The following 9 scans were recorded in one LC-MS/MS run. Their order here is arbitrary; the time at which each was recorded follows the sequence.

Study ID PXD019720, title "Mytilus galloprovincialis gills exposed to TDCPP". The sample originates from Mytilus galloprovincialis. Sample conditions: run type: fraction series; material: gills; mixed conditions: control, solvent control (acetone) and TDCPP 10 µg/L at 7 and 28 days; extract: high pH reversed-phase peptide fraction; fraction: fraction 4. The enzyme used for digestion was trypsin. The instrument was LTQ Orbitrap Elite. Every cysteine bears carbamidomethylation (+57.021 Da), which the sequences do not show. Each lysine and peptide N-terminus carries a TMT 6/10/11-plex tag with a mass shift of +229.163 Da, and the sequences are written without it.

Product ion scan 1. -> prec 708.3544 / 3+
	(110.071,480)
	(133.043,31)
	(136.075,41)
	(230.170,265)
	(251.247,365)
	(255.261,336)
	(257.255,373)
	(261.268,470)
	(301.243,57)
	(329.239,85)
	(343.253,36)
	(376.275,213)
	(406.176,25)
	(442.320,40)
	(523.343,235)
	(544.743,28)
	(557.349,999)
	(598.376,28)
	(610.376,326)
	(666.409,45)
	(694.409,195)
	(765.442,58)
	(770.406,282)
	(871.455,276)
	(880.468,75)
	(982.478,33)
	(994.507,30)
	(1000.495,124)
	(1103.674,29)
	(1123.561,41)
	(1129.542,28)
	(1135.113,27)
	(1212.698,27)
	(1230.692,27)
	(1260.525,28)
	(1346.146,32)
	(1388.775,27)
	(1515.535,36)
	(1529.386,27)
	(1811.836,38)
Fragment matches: 376.275 y1, 523.343 y2, 610.376 y3, 770.406 y4, 871.455 y5, 1000.495 y6, 1129.542 y7, 329.239 b1, 442.320 b2, 557.349 b3, 694.409 b4, 765.442 b5, 880.468 b6, 994.507 b7, 1123.561 b8, 982.478 y6-H2O, 301.243 a1, 666.409 a4, 110.071 imm. H, 133.043 imm. C(cam), 230.170 tag ion
Sequences that fit:
#1 VIDHADNEETCSFK - near certain
Recorded at 89.7 min

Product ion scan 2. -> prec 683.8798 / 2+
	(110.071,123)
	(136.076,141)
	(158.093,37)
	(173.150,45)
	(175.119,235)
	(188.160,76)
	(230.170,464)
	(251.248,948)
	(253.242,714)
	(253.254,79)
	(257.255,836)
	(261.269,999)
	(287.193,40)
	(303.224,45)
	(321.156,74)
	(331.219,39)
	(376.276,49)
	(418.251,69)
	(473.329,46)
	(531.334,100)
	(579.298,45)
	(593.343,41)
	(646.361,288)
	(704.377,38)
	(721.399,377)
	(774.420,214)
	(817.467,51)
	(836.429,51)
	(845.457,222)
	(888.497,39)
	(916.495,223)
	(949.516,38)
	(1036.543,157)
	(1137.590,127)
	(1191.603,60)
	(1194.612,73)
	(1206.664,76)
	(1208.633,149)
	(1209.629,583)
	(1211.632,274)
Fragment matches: 175.119 y1, 593.343 y5, 721.399 y6, 836.429 y7, 949.516 y8, 1036.543 y9, 331.219 b1, 418.251 b2, 531.334 b3, 646.361 b4, 774.420 b5, 845.457 b6, 916.495 b7, 158.093 y1-NH3, 321.156 y2-NH3, 704.377 y6-NH3, 303.224 a1, 817.467 a6, 888.497 a7, 136.076 imm. Y, 230.170 tag ion
Sequences that fit:
#1 TSIDQAALYR - near certain
Recorded at 95.9 min

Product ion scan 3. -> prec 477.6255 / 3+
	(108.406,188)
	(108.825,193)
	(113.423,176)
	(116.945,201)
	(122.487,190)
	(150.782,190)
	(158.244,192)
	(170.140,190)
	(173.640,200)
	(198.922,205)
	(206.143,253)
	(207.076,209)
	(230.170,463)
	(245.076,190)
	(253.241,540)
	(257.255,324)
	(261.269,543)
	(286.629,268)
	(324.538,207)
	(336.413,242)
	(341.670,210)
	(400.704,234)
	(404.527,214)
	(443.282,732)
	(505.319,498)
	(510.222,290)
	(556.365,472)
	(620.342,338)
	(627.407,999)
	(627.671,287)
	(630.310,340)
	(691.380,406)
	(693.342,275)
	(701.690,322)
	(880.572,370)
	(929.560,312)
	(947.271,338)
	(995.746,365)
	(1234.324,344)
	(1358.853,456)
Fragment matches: 505.319 y2, 620.342 y3, 691.380 y4, 443.282 b2, 556.365 b3, 627.407 b4, 230.170 tag ion
Sequences that fit:
#1 NVLALADEK - near certain
Recorded at 128.2 min

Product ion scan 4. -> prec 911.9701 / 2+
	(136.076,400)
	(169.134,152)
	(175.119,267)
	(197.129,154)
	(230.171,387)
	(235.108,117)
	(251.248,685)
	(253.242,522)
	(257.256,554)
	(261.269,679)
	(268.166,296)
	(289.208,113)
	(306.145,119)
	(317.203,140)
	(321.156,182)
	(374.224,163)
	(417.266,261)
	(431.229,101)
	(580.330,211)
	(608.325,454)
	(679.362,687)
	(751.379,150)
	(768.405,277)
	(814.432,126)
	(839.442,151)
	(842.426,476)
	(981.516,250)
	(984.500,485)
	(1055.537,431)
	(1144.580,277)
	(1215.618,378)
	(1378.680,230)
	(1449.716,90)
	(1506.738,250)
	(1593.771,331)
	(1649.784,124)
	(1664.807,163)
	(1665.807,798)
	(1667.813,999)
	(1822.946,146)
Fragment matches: 175.119 y1, 768.405 y6, 839.442 y7, 981.516 y9, 1144.580 y10, 1215.618 y11, 1378.680 y12, 1449.716 y13, 1506.738 y14, 317.203 b1, 374.224 b2, 608.325 b4, 679.362 b5, 842.426 b6, 984.500 b8, 1055.537 b9, 321.156 y2-NH3, 751.379 y6-NH3, 289.208 a1, 417.266 a3, 580.330 a4, 814.432 a6, 169.134 internal PV-CO, 197.129 internal PV, 235.108 internal AY, 268.166 internal APV, 306.145 internal AYA, 431.229 internal PVAY, 136.076 imm. Y, 230.171 tag ion
Sequences that fit:
#1 SGAYAYAAAPVAYYR - near certain
Recorded at 122.3 min

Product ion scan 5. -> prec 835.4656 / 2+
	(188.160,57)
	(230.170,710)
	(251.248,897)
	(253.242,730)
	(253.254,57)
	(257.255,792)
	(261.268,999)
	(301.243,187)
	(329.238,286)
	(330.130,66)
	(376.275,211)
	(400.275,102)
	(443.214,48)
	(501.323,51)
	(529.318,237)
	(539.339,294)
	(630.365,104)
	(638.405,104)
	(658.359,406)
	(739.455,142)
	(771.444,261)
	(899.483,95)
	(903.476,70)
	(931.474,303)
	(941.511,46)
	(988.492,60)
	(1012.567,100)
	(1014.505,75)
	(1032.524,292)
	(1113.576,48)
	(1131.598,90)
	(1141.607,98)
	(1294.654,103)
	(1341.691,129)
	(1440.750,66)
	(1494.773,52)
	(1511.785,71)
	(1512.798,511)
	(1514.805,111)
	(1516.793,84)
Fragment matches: 376.275 y1, 539.339 y2, 638.405 y3, 739.455 y4, 899.483 y5, 1012.567 y6, 1141.607 y7, 1341.691 y9, 329.238 b1, 400.275 b2, 529.318 b3, 658.359 b4, 771.444 b5, 931.474 b6, 1032.524 b7, 1131.598 b8, 1294.654 b9, 1014.505 b7-H2O, 1113.576 b8-H2O, 301.243 a1, 501.323 a3, 630.365 a4, 903.476 a6, 330.130 internal AEE, 443.214 internal AEEL, 230.170 tag ion
Sequences that fit:
#1 VAEELCTVYK - near certain
Recorded at 127.1 min

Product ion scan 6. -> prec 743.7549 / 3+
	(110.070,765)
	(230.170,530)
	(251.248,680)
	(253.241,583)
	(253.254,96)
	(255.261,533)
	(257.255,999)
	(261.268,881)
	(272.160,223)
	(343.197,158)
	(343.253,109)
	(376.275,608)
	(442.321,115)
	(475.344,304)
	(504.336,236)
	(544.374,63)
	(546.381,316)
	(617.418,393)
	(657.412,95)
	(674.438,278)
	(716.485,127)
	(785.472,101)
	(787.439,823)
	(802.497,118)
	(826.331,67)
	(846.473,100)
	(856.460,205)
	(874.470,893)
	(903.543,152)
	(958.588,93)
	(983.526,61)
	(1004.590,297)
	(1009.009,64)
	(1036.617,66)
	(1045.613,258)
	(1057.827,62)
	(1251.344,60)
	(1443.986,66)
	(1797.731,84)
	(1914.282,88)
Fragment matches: 376.275 y1, 475.344 y2, 546.381 y3, 674.438 y4, 802.497 y5, 903.543 y6, 1004.590 y7, 343.253 b1, 442.321 b2, 787.439 b5, 874.470 b6, 657.412 y4-NH3, 785.472 y5-NH3, 856.460 b6-H2O, 846.473 a6, 110.070 imm. H, 230.170 tag ion
Sequences that fit:
#1 LVTEDSHTITTQQAVK - near certain
Recorded at 93.4 min

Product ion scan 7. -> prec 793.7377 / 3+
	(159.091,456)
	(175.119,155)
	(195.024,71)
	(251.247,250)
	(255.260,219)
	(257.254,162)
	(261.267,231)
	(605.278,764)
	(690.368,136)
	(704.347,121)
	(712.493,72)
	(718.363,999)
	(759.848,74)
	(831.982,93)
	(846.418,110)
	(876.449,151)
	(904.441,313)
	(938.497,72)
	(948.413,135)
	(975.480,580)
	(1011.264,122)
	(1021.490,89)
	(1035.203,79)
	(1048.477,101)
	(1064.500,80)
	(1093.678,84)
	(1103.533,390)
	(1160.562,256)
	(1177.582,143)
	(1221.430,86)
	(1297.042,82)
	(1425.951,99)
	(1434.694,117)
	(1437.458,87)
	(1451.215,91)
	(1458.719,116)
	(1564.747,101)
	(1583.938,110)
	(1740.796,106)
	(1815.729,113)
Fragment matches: 175.119 y1, 1064.500 y8, 1177.582 y9, 605.278 b3, 718.363 b4, 904.441 b5, 975.480 b6, 1103.533 b7, 704.347 y5-NH3, 948.413 y7-NH3, 1160.562 y9-NH3, 1458.719 y12-NH3, 690.368 a4, 876.449 a5, 159.091 imm. W
Sequences that fit:
#1 DMELWAQVLVEDNEFRR - near certain
Recorded at 195.4 min

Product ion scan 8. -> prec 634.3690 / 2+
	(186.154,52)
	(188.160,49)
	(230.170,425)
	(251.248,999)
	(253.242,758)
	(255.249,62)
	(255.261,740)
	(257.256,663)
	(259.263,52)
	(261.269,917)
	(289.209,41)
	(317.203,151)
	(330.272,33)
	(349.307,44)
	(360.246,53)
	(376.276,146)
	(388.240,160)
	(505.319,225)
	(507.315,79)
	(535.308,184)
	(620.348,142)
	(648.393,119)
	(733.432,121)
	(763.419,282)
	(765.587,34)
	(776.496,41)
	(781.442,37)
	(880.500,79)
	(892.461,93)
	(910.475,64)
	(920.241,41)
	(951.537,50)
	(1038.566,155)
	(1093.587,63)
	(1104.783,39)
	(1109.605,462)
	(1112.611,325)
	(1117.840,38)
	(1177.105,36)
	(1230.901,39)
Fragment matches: 376.276 y1, 505.319 y2, 620.348 y3, 733.432 y4, 880.500 y5, 951.537 y6, 317.203 b1, 388.240 b2, 535.308 b3, 648.393 b4, 763.419 b5, 892.461 b6, 289.209 a1, 360.246 a2, 507.315 a3, 230.170 tag ion
Sequences that fit:
#1 SAFLDEK - near certain
Recorded at 101.9 min

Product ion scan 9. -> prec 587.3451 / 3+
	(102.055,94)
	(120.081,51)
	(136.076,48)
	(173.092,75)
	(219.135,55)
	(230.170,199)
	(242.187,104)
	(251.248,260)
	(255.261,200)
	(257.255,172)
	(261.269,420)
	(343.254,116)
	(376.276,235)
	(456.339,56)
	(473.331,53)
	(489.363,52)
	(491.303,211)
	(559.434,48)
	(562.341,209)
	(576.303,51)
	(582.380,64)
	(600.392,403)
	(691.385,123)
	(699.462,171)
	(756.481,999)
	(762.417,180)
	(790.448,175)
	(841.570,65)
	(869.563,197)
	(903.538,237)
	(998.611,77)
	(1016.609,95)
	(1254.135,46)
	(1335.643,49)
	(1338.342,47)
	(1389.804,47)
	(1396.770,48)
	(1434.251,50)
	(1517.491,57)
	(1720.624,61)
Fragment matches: 376.276 y1, 491.303 y2, 562.341 y3, 691.385 y4, 762.417 y5, 343.254 b1, 456.339 b2, 600.392 b4, 699.462 b5, 756.481 b6, 869.563 b7, 998.611 b8, 582.380 b4-H2O, 841.570 a7, 102.055 imm. E, 230.170 tag ion
Sequences that fit:
#1 IIGSVGIEAEADK - near certain
Recorded at 137.4 min